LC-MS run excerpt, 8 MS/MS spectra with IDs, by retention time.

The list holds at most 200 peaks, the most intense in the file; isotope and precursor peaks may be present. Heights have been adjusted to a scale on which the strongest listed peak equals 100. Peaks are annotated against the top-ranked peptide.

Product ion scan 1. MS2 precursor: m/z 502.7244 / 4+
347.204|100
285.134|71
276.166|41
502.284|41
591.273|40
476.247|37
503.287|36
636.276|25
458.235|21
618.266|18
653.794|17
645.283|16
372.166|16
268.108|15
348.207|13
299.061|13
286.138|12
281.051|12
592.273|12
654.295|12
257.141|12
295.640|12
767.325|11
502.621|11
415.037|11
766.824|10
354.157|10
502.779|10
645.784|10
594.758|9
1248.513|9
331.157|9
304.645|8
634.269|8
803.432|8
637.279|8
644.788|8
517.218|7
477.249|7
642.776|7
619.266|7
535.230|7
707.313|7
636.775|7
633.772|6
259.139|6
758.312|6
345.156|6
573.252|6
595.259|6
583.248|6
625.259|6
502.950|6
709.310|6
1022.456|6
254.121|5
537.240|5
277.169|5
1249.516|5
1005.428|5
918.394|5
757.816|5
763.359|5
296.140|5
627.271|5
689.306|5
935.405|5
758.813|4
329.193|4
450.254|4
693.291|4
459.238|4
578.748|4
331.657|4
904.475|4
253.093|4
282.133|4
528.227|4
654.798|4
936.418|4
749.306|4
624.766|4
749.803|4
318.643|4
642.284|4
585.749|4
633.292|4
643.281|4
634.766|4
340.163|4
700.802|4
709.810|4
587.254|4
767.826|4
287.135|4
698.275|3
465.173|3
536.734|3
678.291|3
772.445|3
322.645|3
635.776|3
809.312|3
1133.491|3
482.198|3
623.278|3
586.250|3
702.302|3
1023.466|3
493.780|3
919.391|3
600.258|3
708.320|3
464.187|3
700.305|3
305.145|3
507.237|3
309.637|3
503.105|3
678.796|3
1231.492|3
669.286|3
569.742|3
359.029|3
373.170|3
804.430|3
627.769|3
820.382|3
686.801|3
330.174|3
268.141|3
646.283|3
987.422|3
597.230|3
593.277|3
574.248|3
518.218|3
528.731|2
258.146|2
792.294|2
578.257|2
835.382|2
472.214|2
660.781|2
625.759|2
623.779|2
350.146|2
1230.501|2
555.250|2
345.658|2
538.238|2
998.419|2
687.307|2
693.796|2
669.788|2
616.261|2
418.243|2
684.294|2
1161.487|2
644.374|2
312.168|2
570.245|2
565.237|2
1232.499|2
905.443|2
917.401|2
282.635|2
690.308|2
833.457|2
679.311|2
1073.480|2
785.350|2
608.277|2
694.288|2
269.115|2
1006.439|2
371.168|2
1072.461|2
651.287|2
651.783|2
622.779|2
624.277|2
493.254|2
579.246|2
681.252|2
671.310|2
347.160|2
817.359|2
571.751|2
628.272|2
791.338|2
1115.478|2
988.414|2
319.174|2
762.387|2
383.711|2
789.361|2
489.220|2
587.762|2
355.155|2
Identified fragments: 276.166 = y2, 347.204 = y3, 476.247 = y4, 591.273 = y5, 820.382 = y7, 935.405 = y8, 1072.461 = y9, 536.734 = y9(2+), 587.254 = y10(2+), 651.287 = y11(2+), 686.801 = y12(2+), 285.134 = b2, 372.166 = b3, 535.230 = b4, 636.276 = b5, 318.643 = b5(2+), 707.313 = b6, 354.157 = b6(2+), 1073.480 = b9, 537.240 = b9(2+), 594.758 = b10(2+), 645.283 = b11(2+), 709.310 = b12(2+), 766.824 = b13(2+), 259.139 = y2-NH3, 329.193 = y3-H2O, 330.174 = y3-NH3, 458.235 = y4-H2O, 287.135 = y5-H2O(2+), 702.302 = y6-NH3, 528.227 = y9-NH3(2+), 578.257 = y10-H2O(2+), 578.748 = y10-NH3(2+), 642.284 = y11-H2O(2+), 642.776 = y11-NH3(2+), 678.291 = y12-NH3(2+), 517.218 = b4-H2O, 618.266 = b5-H2O, 309.637 = b5-H2O(2+), 689.306 = b6-H2O, 345.156 = b6-H2O(2+), 817.359 = b7-H2O, 585.749 = b10-H2O(2+), 700.305 = b12-H2O(2+), 700.802 = b12-NH3(2+), 757.816 = b13-H2O(2+), 758.312 = b13-NH3(2+), 257.141 = a2, 507.237 = a4, 253.093 = HD internal, 482.198 = QTHD internal, 258.146 = a2+i, 277.169 = y2+i, 286.138 = b2+i, 345.658 = b6-H2O(2+)+i, 348.207 = y3+i, 373.170 = b3+i, 459.238 = y4-H2O+i, 477.249 = y4+i, 518.218 = b4-H2O+i, 528.731 = y9-NH3(2+)+i, 579.246 = y10-NH3(2+)+i, 586.250 = b10-H2O(2+)+i, 592.273 = y5+i, 593.277 = y5+2i, 595.259 = b10(2+)+i, 619.266 = b5-H2O+i, 637.279 = b5+i, 643.281 = y11-NH3(2+)+i, 645.784 = b11(2+)+i, 646.283 = b11(2+)+2i, 651.783 = y11(2+)+i, 678.796 = y12-NH3(2+)+i, 687.307 = y12(2+)+i, 690.308 = b6-H2O+i, 708.320 = b6+i, 709.810 = b12(2+)+i, 758.813 = b13-NH3(2+)+i, 767.325 = b13(2+)+i, 767.826 = b13(2+)+2i
Best match: FHSYTAQTHDTQDEATR, near certain, 99%

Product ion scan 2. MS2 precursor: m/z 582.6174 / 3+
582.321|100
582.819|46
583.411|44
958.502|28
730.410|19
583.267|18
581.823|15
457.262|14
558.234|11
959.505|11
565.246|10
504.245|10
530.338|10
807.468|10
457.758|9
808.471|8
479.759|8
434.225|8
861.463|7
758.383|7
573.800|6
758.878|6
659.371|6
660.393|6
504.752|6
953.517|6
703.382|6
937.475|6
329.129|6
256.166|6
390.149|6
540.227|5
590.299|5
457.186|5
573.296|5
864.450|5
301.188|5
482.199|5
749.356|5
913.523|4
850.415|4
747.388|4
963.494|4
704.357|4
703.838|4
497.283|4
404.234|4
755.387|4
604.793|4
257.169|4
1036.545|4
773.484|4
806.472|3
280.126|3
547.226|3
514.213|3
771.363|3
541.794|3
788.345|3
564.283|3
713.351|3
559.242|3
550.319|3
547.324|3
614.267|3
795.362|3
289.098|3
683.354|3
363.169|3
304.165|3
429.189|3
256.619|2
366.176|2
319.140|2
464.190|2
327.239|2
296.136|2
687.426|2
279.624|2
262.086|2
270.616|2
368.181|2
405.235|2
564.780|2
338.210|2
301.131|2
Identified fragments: 530.338 = y5, 659.371 = y6, 730.410 = y7, 861.463 = y8, 958.502 = y9, 479.759 = y9(2+), 758.383 = y14(2+), 788.345 = b7, 327.239 = y3-H2O, 749.356 = y14-H2O(2+), 329.129 = PAC[Carbamidomethyl] internal, 390.149 = C[Carbamidomethyl]QT internal, 457.186 = PAC[Carbamidomethyl]Q internal, 558.234 = PAC[Carbamidomethyl]QT internal, 614.267 = PMAEGQ internal, 559.242 = PAC[Carbamidomethyl]QT internal+i, 758.878 = y14(2+)+i, 959.505 = y9+i
Best match: MVPAC[Carbamidomethyl]QTPMAEGQVVK, very likely, 90%

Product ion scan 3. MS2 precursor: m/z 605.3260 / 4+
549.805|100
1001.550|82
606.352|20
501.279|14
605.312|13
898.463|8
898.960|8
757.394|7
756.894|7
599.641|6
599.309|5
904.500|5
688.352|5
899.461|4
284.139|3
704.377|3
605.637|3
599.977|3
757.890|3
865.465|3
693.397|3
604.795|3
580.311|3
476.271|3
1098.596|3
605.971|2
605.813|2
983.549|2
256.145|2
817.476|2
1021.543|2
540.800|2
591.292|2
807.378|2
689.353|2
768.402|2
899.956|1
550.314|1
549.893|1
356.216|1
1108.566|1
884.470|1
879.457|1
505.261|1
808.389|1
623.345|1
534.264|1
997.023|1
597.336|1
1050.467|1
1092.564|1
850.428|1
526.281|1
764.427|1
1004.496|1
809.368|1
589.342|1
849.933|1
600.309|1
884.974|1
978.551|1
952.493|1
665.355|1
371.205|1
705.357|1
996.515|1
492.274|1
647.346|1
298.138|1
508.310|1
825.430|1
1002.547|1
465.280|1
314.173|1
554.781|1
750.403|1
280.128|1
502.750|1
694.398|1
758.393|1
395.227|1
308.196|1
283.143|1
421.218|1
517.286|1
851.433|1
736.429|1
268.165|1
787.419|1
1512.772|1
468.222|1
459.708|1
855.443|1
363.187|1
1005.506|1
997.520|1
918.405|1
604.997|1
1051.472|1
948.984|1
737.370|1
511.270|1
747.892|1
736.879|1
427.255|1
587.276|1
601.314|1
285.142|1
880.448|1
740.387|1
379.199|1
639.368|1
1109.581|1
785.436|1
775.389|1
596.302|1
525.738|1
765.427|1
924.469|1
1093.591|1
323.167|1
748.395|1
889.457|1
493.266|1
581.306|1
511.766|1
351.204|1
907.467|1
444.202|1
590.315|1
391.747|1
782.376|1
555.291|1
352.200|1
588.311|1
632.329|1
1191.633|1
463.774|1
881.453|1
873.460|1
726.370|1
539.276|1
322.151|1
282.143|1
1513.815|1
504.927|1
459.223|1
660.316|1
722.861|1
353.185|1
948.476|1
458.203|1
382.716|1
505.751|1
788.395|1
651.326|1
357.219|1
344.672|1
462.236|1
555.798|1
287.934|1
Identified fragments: 591.292 = y5, 688.352 = y6, 787.419 = y7, 924.469 = y8, 1021.543 = y9, 511.270 = y9(2+), 1092.564 = y10, 1191.633 = y11, 1512.772 = y14, 756.894 = y14(2+), 504.927 = y14(3+), 849.933 = y15(2+), 898.463 = y16(2+), 599.309 = y16(3+), 632.329 = y17(3+), 996.515 = y18(2+), 356.216 = b3, 427.255 = b4, 907.467 = y8-NH3, 1004.496 = y9-NH3, 502.750 = y9-NH3(2+), 747.892 = y14-H2O(2+), 889.457 = y16-H2O(2+), 357.219 = b3+i, 599.641 = y16(3+)+i, 599.977 = y16(3+)+2i, 600.309 = y16(3+)+3i, 689.353 = y6+i, 748.395 = y14-H2O(2+)+i, 757.394 = y14(2+)+i, 757.890 = y14(2+)+2i, 758.393 = y14(2+)+3i, 850.428 = y15(2+)+i, 898.960 = y16(2+)+i, 899.461 = y16(2+)+2i, 899.956 = y16(2+)+3i, 997.023 = y18(2+)+i, 997.520 = y18(2+)+2i, 1005.506 = y9-NH3+i
Best match: ILEAPVPWPSHVAPHVPEEVSK, very likely, 90%

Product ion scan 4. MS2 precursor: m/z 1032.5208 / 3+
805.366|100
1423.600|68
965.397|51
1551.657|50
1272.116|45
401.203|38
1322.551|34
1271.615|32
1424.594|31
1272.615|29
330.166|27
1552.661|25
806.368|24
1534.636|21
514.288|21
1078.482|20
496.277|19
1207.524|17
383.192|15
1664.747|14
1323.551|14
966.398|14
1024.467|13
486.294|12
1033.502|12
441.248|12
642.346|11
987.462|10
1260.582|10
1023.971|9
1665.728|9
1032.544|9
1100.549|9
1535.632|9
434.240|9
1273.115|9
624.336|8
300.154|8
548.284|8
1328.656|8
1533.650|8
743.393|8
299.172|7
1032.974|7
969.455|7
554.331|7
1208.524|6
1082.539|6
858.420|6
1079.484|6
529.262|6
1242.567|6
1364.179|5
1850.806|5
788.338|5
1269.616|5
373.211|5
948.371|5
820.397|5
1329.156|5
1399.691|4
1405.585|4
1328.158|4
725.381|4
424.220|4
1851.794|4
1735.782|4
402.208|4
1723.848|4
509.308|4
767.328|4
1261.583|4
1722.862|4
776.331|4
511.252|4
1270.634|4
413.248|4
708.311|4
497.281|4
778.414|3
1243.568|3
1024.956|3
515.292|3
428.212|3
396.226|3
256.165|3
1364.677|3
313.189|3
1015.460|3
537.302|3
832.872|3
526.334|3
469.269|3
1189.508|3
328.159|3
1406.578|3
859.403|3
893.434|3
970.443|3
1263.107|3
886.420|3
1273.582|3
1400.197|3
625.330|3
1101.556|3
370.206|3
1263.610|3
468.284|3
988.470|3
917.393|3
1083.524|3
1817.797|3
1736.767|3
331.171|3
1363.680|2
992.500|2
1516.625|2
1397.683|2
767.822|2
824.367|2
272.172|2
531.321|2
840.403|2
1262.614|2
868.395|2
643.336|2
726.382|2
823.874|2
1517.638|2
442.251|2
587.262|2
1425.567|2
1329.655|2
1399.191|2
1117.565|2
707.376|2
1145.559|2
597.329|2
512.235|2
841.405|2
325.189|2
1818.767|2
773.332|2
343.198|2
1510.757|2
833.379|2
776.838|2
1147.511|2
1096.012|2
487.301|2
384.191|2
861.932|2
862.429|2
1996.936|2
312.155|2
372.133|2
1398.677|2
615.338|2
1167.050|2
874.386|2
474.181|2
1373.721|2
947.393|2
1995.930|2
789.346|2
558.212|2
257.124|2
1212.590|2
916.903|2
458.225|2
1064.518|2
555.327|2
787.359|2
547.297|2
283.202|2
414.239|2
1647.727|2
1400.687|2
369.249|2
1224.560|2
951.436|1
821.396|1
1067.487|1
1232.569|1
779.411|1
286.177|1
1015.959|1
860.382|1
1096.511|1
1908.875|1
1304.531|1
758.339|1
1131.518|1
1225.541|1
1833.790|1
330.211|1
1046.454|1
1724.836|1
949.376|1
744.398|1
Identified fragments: 272.172 = y2, 486.294 = y4, 615.338 = y5, 778.414 = y6, 893.434 = y7, 992.500 = y8, 1212.590 = y10, 1269.616 = y11, 1397.683 = y12, 1510.757 = y13, 1722.862 = y15, 861.932 = y15(2+), 1908.875 = y17, 1995.930 = y18, 1271.615 = y24(2+), 1328.158 = y25(2+), 1363.680 = y26(2+), 299.172 = b3, 370.206 = b4, 441.248 = b5, 554.331 = b6, 1373.721 = b15, 468.284 = y4-H2O, 469.269 = y4-NH3, 597.329 = y5-H2O, 1262.614 = y24-H2O(2+), 424.220 = b5-NH3, 537.302 = b6-NH3, 413.248 = a5, 526.334 = a6, 442.251 = b5+i, 487.301 = y4+i, 779.411 = y6+i, 862.429 = y15(2+)+i, 1263.107 = y24-H2O(2+)+i, 1263.610 = y24-H2O(2+)+2i, 1272.116 = y24(2+)+i, 1272.615 = y24(2+)+2i, 1273.115 = y24(2+)+3i, 1328.656 = y25(2+)+i, 1329.156 = y25(2+)+2i, 1329.655 = y25(2+)+3i, 1364.179 = y26(2+)+i, 1364.677 = y26(2+)+2i, 1398.677 = y12+i, 1996.936 = y18+i
Best match: LGQAAIPLAAGHSGEPDIQGGYVDYELTPR, very likely, 90%
Likely also present: TLDALQTDELC[Carbamidomethyl]PC[Carbamidomethyl]NWTK, 2+, precursor 1032.97. Ions: 330.166 = b3, 401.203 = b4, 434.240 = y3, 514.288 = b5, 548.284 = y4, 642.346 = b6, 708.311 = y5, 743.393 = b7, 805.366 = y6, 858.420 = b8, 965.397 = y7, 987.462 = b9, 1078.482 = y8, 1100.549 = b10, 1207.524 = y9, 1260.582 = b11, 1322.551 = y10, 1423.600 = y11, 1551.657 = y12, 1664.747 = y13, 1735.782 = y14, 1817.797 = b15, 1850.806 = y15

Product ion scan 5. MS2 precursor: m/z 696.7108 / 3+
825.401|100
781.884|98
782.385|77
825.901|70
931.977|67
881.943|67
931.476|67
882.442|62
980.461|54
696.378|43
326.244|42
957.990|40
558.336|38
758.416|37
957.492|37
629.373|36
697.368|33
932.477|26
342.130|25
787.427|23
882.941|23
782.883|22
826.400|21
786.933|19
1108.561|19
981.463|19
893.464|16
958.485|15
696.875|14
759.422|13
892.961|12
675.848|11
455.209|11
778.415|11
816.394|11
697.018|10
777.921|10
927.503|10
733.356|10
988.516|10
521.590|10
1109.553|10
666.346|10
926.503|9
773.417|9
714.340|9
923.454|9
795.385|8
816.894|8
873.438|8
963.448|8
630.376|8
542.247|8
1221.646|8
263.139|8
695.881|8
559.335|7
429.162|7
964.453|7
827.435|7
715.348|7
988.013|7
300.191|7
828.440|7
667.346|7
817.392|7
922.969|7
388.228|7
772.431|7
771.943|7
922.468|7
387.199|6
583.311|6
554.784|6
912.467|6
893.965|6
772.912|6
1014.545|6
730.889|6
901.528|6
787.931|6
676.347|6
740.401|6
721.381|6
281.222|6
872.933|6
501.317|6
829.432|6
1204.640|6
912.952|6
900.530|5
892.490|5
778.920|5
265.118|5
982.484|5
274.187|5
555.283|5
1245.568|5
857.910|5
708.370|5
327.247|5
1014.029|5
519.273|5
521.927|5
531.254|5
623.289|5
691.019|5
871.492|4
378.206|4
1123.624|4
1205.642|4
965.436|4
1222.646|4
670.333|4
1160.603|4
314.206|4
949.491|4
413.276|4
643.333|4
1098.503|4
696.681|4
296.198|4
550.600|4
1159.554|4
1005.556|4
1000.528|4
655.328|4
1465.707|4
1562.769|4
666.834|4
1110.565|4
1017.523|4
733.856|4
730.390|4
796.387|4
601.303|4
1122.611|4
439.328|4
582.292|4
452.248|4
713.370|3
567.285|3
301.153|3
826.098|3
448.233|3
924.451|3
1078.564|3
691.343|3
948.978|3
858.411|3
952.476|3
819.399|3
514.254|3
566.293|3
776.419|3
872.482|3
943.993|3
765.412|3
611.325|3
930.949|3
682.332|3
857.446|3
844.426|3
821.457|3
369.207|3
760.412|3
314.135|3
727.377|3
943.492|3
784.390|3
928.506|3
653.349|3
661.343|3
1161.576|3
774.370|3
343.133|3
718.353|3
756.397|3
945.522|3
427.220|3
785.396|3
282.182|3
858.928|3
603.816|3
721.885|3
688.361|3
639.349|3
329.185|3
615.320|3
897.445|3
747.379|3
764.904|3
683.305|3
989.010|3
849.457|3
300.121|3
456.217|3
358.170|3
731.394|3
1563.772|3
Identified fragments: 448.233 = y3, 519.273 = y4, 666.346 = y5, 795.385 = y6, 923.454 = y7, 980.461 = y8, 1108.561 = y9, 554.784 = y9(2+), 1221.646 = y10, 611.325 = y10(2+), 675.848 = y11(2+), 1465.707 = y12, 733.356 = y12(2+), 1562.769 = y13, 781.884 = y13(2+), 825.401 = y14(2+), 881.943 = y15(2+), 931.476 = y16(2+), 988.013 = y17(2+), 326.244 = b3, 439.328 = b4, 957.492 = b17(2+), 963.448 = y8-NH3, 666.834 = y11-H2O(2+), 816.394 = y14-H2O(2+), 872.933 = y15-H2O(2+), 873.438 = y15-NH3(2+), 922.468 = y16-H2O(2+), 849.457 = b8-H2O, 776.419 = b14-H2O(2+), 948.978 = b17-NH3(2+), 282.182 = VLS-H2O internal, 300.121 = SPD internal, 300.191 = VLS internal, 342.130 = PDE internal, 413.276 = LVLS internal, 429.162 = SPDE internal, 583.311 = PDELK internal, 327.247 = b3+i, 343.133 = PDE internal+i, 555.283 = y9(2+)+i, 667.346 = y5+i, 676.347 = y11(2+)+i, 733.856 = y12(2+)+i, 782.385 = y13(2+)+i, 782.883 = y13(2+)+2i, 796.387 = y6+i, 816.894 = y14-H2O(2+)+i, 817.392 = y14-H2O(2+)+2i, 825.901 = y14(2+)+i, 826.400 = y14(2+)+2i, 882.442 = y15(2+)+i, 882.941 = y15(2+)+2i, 922.969 = y16-H2O(2+)+i, 924.451 = y7+i, 931.977 = y16(2+)+i, 932.477 = y16(2+)+2i, 957.990 = b17(2+)+i, 958.485 = b17(2+)+2i, 964.453 = y8-NH3+i, 981.463 = y8+i, 988.516 = y17(2+)+i, 989.010 = y17(2+)+2i, 1222.646 = y10+i, 1563.772 = y13+i
Best match: LLVLSPDELKGQEFAC[Carbamidomethyl]IR, near certain, 99%

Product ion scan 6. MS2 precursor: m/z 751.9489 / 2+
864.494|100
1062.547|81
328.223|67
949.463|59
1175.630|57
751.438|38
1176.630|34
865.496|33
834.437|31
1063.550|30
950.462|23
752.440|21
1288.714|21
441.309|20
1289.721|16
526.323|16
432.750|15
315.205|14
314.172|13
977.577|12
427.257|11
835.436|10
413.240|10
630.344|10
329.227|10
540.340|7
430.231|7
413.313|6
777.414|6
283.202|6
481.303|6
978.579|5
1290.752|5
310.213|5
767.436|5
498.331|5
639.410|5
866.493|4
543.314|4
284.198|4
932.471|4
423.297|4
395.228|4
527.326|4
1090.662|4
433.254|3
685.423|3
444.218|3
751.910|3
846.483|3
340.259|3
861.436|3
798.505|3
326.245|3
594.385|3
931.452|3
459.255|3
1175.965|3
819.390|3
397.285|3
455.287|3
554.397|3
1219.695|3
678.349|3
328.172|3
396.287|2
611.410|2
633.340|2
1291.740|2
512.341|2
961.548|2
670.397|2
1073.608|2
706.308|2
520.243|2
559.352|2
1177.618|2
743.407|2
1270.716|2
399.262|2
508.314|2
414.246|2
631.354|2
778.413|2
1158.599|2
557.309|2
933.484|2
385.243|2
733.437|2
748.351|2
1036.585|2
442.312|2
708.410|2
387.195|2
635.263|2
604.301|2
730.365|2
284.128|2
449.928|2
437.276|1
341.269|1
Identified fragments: 444.218 = y4, 557.309 = y5, 670.397 = y6, 767.436 = y7, 864.494 = y8, 432.750 = y8(2+), 977.577 = y9, 1090.662 = y10, 1219.695 = y11, 1290.752 = y12, 284.198 = b3, 413.240 = b4, 526.323 = b5, 639.410 = b6, 846.483 = y8-H2O, 395.228 = b4-H2O, 508.314 = b5-H2O, 385.243 = a4, 498.331 = a5, 611.410 = a6, 314.172 = LAE internal, 427.257 = LAEL internal, 414.246 = b4+i, 433.254 = y8(2+)+i, 527.326 = b5+i, 865.496 = y8+i, 866.493 = y8+2i, 978.579 = y9+i
Best match: VLAELLPPLLPDGR, near certain, 99%
Likely also present: TLIILDGFSLDAPK, 2+, precursor 751.92. Ions: 315.205 = y3, 328.223 = b3, 430.231 = y4, 441.309 = b4, 543.314 = y5, 630.344 = y6, 777.414 = y7, 834.437 = y8, 949.463 = y9, 1062.547 = y10, 1175.630 = y11, 1288.714 = y12

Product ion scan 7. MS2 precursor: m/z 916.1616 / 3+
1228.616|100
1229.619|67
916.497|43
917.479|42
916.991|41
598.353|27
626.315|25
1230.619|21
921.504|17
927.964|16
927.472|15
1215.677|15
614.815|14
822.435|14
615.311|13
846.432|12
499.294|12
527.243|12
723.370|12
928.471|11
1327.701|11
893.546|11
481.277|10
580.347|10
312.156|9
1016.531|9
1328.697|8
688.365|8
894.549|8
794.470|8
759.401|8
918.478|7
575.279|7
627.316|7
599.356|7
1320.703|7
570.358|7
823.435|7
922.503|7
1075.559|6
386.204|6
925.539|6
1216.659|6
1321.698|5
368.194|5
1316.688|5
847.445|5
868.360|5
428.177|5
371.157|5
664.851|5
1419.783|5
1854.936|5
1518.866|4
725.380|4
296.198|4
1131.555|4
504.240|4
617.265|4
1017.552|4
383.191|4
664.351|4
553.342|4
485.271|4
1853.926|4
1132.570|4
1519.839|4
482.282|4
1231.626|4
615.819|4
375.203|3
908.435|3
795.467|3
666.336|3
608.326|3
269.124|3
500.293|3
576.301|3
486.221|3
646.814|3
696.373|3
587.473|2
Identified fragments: 375.203 = y3, 504.240 = y4, 575.279 = y5, 688.365 = y6, 759.401 = y7, 846.432 = y8, 1016.531 = y10, 1131.555 = y11, 1228.616 = y12, 614.815 = y12(2+), 1327.701 = y13, 664.351 = y13(2+), 1853.926 = y19, 927.472 = y19(2+), 499.294 = b6, 598.353 = b7, 794.470 = b9, 893.546 = b10, 1320.703 = b15, 1419.783 = b16, 1518.866 = b17, 486.221 = y4-H2O, 481.277 = b6-H2O, 580.347 = b7-H2O, 570.358 = a7, 296.198 = VPV internal, 312.156 = VPD internal, 371.157 = PGSE internal, 383.191 = PDVA internal, 428.177 = PGSEG internal, 527.243 = PGSEGV internal, 482.282 = b6-H2O+i, 500.293 = b6+i, 599.356 = b7+i, 615.311 = y12(2+)+i, 664.851 = y13(2+)+i, 795.467 = b9+i, 894.549 = b10+i, 1229.619 = y12+i, 1230.619 = y12+2i, 1231.626 = y12+3i, 1321.698 = b15+i, 1328.697 = y13+i, 1854.936 = y19+i
Best match: LVSAAGVPVVPGSEGVVPDVASALAEAER, near certain, 99%

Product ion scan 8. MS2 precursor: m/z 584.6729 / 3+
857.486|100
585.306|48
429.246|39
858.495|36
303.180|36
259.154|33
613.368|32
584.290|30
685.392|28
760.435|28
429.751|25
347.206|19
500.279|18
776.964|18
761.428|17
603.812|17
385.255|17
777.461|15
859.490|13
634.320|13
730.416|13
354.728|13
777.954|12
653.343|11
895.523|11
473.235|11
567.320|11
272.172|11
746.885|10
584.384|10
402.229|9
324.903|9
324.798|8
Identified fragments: 272.172 = y2, 385.255 = y3, 500.279 = y4, 613.368 = y5, 760.435 = y6, 857.486 = y7, 429.246 = y7(2+), 685.392 = b7, 895.523 = b9, 473.235 = PFID internal, 429.751 = y7(2+)+i, 858.495 = y7+i
Best match: GKDAISIPIPFIDIPR, very likely, 90%

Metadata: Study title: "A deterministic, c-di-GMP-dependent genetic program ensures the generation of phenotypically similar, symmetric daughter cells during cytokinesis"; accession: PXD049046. Biological source: Myxococcus xanthus. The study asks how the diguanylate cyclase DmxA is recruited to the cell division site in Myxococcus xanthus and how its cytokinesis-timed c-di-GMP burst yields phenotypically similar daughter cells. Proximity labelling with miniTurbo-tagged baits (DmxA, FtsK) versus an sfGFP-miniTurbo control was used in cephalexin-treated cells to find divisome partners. Sample details: material: cells; treatment: biotin 100 µM and cephalexin 35 µg/ml; time: 4 h; medium: 1% CTT liquid medium; extract: streptavidin enrichment of biotinylated proteins, on-bead tryptic digest. Peptides were generated by digestion with trypsin. Fragmentation by HCD; spectra measured on Orbitrap Exploris 480.